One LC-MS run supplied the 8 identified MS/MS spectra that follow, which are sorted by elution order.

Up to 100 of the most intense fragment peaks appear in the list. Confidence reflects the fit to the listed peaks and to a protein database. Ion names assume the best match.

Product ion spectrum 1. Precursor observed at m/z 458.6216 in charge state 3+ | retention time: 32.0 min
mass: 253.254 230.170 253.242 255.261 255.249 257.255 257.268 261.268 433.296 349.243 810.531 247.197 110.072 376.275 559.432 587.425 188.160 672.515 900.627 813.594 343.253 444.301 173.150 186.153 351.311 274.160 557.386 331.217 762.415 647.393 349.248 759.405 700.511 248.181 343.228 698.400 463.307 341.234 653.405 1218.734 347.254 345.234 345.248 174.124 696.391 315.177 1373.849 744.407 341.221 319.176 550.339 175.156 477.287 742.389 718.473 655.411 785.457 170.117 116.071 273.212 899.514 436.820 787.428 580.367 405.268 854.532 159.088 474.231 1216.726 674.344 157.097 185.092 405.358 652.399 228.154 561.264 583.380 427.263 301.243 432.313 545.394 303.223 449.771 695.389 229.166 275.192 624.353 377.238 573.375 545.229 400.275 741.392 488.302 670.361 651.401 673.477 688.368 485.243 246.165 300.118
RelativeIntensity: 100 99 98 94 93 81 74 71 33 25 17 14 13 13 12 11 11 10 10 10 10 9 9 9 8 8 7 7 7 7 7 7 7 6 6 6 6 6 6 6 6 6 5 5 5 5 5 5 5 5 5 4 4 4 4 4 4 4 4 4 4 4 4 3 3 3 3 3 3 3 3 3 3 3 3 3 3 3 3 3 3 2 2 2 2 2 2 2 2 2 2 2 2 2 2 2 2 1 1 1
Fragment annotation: y4 (474.231), y5 (561.264), y6 (674.344), y7 (787.428), b1 (587.425), b2 (700.511), b3 (813.594), b4 (900.627), a1 (559.432), a2 (672.515), precursor (1373.849), intact tag (230.170)
Potential peptides:
#1 [TMT6plex]-K[TMT6plex]ILSPSDR - 0.90
Chemical formula: C55[13C]8H110N14[15N]2O17 | Matched intensity: 14% | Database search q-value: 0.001 | Order not shown by the fragments: P5-R8

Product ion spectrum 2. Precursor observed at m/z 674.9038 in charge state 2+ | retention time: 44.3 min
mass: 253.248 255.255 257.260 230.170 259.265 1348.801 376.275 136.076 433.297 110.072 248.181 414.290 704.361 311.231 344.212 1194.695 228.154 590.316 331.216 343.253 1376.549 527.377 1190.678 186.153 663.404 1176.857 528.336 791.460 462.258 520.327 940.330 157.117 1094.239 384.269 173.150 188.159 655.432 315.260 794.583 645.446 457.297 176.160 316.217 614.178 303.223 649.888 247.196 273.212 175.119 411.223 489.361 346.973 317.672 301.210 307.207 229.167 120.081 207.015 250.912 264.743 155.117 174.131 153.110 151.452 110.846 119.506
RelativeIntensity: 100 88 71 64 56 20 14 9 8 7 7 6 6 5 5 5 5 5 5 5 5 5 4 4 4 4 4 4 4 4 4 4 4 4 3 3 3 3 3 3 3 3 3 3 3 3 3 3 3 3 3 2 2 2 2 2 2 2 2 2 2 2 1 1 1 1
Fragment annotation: y1 (376.275), y2 (433.297), y4 (645.446), b1 (331.216), b2 (462.258), b3 (590.316), b4 (704.361), a1 (303.223), precursor (1348.801), intact tag (230.170)
Potential peptides:
#1 [TMT6plex]-TMQNIVGK[TMT6plex] - 0.90
Chemical formula: C53[13C]8H107N13[15N]2O16S | Matched intensity: 21% | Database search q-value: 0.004 | Order not shown by the fragments: I5-V6

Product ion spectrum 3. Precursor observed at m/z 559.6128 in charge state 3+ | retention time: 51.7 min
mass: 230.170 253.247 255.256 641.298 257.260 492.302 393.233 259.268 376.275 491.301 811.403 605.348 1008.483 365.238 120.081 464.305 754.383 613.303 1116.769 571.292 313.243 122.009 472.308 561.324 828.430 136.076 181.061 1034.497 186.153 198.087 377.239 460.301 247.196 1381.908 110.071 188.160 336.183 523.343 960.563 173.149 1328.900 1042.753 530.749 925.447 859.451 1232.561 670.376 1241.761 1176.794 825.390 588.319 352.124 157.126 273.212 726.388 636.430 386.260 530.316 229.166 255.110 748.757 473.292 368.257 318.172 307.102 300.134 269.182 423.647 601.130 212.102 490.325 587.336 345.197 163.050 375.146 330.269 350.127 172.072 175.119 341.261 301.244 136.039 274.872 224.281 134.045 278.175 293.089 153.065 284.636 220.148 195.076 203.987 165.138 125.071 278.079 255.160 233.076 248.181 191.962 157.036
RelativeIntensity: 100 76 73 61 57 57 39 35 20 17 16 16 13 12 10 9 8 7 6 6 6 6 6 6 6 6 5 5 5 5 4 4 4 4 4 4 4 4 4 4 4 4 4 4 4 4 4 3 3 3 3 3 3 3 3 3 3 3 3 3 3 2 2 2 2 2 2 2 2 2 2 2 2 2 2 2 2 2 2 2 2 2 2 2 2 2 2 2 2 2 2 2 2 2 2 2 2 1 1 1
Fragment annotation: y1 (134.045), y2 (491.301), y3 (605.348), b1 (393.233), b2 (492.302), b3 (641.298), b4 (754.383), b5 (811.403), b6 (925.447), y2-H2O (473.292), y3-H2O (587.336), y3-NH3 (588.319), y6-CH4SO (859.451), b7-CH4SO (1008.483), a1 (365.238), a2 (464.305), a3 (613.303), a4 (726.388), imm Y (136.076), intact tag (230.170)
Potential peptides:
#1 [+229.1629]-YVC[+45.9877]LGNM[+15.9949]NK[+229.1629]D - 0.90

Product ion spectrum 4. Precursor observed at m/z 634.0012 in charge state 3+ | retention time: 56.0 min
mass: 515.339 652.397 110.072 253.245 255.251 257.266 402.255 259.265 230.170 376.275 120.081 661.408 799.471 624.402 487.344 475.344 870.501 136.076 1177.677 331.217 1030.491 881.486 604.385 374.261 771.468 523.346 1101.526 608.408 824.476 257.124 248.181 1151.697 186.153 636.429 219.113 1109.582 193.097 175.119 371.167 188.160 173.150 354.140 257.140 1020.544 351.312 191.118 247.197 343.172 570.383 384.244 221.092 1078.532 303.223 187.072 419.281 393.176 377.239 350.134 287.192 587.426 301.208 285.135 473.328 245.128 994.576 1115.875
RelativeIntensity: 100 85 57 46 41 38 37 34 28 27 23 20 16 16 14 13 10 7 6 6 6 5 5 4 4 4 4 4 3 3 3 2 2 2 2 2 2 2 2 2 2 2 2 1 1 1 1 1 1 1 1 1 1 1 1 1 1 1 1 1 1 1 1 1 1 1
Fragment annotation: y1 (376.275), y2 (475.344), y3 (604.385), y4 (661.408), y5 (824.476), y6 (881.486), y7 (1030.491), y8 (1101.526), b1 (331.217), b2 (402.255), b3 (515.339), b4 (652.397), b5 (799.471), b6 (870.501), b2-H2O (384.244), a1 (303.223), a2 (374.261), a3 (487.344), a4 (624.402), a5 (771.468), int. GE (187.072), int. FA-CO (191.118), int. GY-CO (193.097), int. FA (219.113), int. GY (221.092), int. HF-CO (257.140), int. HF (285.135), int. YGE (350.134), imm H (110.072), imm F (120.081), imm Y (136.076), intact tag (230.170)
Potential peptides:
#1 [+229.1629]-TALHFAC[+45.9877]GYGEVK[+229.1629] - 0.90

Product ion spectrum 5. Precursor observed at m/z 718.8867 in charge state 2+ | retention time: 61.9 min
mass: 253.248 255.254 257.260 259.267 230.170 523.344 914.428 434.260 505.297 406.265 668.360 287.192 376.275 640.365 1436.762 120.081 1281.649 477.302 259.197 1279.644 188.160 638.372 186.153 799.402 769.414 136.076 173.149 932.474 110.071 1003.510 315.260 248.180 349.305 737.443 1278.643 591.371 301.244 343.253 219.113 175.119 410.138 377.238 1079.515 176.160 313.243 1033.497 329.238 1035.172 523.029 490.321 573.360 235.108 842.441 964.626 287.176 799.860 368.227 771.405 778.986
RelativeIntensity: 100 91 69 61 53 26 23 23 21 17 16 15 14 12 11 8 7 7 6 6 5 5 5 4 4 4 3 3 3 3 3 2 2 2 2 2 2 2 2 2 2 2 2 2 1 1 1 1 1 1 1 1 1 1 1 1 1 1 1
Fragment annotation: y1 (376.275), y2 (523.344), y3 (638.372), y4 (769.414), y5 (932.474), y6 (1003.510), b1 (287.192), b2 (434.260), b3 (505.297), b4 (668.360), b5 (799.402), b6 (914.428), a1 (259.197), a2 (406.265), a3 (477.302), a4 (640.365), a5 (771.405), precursor (1436.762), int. YMD (410.138), imm F (120.081), imm Y (136.076), intact tag (230.170)
Potential peptides:
#1 [TMT6plex]-GFAYMDFK[TMT6plex] - 0.99
Chemical formula: C63[13C]8H103N11[15N]2O16S | Matched intensity: 42% | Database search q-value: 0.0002 | Order not shown by the fragments: none

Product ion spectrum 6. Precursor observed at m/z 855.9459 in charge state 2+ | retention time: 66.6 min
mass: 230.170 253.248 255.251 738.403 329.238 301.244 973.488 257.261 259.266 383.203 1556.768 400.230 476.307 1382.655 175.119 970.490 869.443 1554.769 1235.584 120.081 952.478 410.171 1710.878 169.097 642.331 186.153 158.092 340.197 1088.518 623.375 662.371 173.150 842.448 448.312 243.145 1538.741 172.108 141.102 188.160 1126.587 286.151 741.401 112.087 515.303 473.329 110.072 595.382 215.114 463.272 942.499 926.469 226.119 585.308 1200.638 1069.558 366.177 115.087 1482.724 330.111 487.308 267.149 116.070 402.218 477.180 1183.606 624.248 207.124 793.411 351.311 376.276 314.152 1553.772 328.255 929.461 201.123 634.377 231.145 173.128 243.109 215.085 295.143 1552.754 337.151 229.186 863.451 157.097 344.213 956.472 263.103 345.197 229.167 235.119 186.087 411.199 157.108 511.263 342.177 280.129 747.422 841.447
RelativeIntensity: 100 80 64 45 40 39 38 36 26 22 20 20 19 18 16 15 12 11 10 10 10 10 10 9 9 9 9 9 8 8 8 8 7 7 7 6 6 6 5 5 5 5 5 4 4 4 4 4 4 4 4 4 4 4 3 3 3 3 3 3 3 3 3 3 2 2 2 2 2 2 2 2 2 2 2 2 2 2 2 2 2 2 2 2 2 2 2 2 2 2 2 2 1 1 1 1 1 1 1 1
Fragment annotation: y1 (175.119), y4 (400.230), y6 (585.308), y7 (642.331), y8 (741.401), y9 (842.448), y10 (973.488), y11 (1088.518), y12 (1235.584), y13 (1382.655), b1 (329.238), b2 (476.307), b3 (623.375), b4 (738.403), b5 (869.443), b6 (970.490), b7 (1069.558), b8 (1126.587), b9 (1183.606), y1-H2O (157.108), y1-NH3 (158.092), y2-NH3 (215.114), y3-NH3 (286.151), y4-NH3 (383.203), y5-NH3 (511.263), b6-H2O (952.478), a1 (301.244), a2 (448.312), a3 (595.382), a5 (841.447), a6 (942.499), precursor (1710.878), int. PA-CO (141.102), int. VG (157.097), int. PA (169.097), int. TV-CO (173.128), int. GQ (186.087), int. TV (201.123), int. QP (226.119), int. GGQ (243.109), int. FD (263.103), int. FF-CO (267.149), int. FF (295.143), int. VGGQ (342.177), int. FFD (410.171), imm R-NH3 (112.087), imm F (120.081), intact tag (230.170)
Potential peptides:
#1 [TMT6plex]-VFFDMTVGGQPAGR - 0.99
Chemical formula: C74[13C]4H120N19[15N]O21S | Matched intensity: 59% | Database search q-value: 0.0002 | Order not shown by the fragments: P11-G13

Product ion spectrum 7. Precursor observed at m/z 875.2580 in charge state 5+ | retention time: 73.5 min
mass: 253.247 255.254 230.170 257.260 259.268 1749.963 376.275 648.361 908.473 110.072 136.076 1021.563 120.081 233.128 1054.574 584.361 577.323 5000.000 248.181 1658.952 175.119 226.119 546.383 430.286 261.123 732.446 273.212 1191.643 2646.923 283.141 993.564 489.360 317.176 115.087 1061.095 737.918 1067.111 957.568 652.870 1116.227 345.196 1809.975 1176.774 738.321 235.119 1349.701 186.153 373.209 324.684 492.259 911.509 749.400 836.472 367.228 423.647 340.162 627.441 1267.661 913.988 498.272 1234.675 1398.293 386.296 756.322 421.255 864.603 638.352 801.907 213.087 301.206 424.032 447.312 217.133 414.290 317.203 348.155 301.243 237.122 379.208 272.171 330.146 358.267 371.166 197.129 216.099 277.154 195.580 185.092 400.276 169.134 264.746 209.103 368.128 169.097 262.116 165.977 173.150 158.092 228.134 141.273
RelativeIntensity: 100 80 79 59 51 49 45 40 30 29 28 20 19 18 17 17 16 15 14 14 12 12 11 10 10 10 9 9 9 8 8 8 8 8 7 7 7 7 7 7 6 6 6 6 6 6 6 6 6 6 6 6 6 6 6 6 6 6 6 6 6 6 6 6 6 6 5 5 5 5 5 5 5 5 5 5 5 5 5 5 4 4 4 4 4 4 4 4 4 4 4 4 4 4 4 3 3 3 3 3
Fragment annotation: y1 (376.275), y2 (489.360), y3 (546.383), y5 (732.446), y8 (1054.574), y9 (1191.643), y10^2 (652.870), y12^2 (737.918), y14 (1658.952), y15^2 (911.509), b1 (317.203), b2 (430.286), b3 (577.323), b4 (648.361), b6 (908.473), b7 (1021.563), y1-H2O (358.267), b4-CH4SO (584.361), a7 (993.564), int. GGT (216.099), int. PQG (283.141), int. SPY-H2O (330.146), int. PQGG (340.162), int. SPY (348.155), int. GLIH (421.255), imm H (110.072), imm Y (136.076), intact tag (230.170)
Potential peptides:
#1 [TMT6plex]-SLM[Oxidation]APYLPQGGTGGGGSPYSEGGALYALGLIHANHGEGIK[TMT6plex] - 0.90
Chemical formula: C189[13C]8H305N49[15N]2O59S | Matched intensity: 37% | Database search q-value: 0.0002 | Order not shown by the fragments: P5-Y6, P8-L25, A27-L28, G29-L30, A33-H35, G36-E37

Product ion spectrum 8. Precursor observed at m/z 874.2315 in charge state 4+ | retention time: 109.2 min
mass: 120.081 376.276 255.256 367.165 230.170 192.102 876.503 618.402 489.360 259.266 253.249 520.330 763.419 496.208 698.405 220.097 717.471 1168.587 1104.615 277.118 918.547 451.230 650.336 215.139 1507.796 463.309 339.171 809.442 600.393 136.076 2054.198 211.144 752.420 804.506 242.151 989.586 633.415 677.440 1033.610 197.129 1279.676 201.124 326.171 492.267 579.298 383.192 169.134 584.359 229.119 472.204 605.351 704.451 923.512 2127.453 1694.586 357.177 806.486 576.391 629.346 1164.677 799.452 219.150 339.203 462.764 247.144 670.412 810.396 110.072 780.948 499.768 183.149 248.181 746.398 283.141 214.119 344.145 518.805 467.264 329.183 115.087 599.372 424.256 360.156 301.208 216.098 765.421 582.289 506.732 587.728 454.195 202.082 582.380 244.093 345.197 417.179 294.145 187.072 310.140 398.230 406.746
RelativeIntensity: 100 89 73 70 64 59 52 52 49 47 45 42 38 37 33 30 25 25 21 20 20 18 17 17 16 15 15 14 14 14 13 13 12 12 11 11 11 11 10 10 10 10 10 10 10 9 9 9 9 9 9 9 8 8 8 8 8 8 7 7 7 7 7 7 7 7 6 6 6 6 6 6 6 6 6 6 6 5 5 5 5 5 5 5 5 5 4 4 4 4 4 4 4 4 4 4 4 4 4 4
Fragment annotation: y1 (376.276), y2 (463.309), y3 (520.330), y4 (633.415), y5 (704.451), b1 (301.208), b3 (579.298), b4 (650.336), b5 (763.419), b6 (876.503), b7 (989.586), b8 (1104.615), int. GGT (216.098), int. AIG (242.151), int. DAG (244.093), int. LTN (329.183), int. LDAG (357.177), int. PVAD (383.192), imm Y (136.076), intact tag (230.170)
Potential peptides:
#1 [TMT6plex]-AYDALLLDAGGTLLQLTNPVADTYAAIGSK[TMT6plex] - 0.90
Chemical formula: C152[13C]8H259N35[15N]2O49 | Matched intensity: 27% | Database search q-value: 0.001 | Order not shown by the fragments: Y2-D3, A9-A25

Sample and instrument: Sample species: Lathyrus oleraceus subsp. oleraceus. Protein isolate from pea seeds, TMT labelling, fractionation into 8 fractions per plex, LC-MS/MS on Q Exactive. Conditions of this sample: material: seed protein isolate. The protease used was trypsin. MS instrument: Q Exactive.